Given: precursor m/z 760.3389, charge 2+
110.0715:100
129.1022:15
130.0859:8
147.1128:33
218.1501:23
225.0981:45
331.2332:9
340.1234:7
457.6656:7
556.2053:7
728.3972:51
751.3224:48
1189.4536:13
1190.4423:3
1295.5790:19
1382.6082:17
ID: HSDTDMSSAQELAK
Conf.: favoured, 75%
Competing matches: HSDTDMSSAQEIAK - outside chance, 25%
Observed mass: 1518.663 Da
Peak annotations (best match):
147.1128  y1
218.1501  y2
331.2332  y3
1295.5790  y12
1382.6082  y13
225.0981  b2
340.1234  b3
556.2053  b5
1189.4536  b11
129.1022  y1-18
130.0859  y1-17
728.3972  y7-18
457.6656  b9-18^2
110.0715  immonium H

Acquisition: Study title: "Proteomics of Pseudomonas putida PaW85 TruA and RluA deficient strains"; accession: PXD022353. The sample is from Pseudomonas putida KT2440. Experimental condition: strain: PaW85 (KT2440 isogenic); material: whole cells; genotype: wild type; medium: M9 glucose + casamino acids; time: mid-log phase. The protease here was trypsin. Measured on LTQ Orbitrap XL.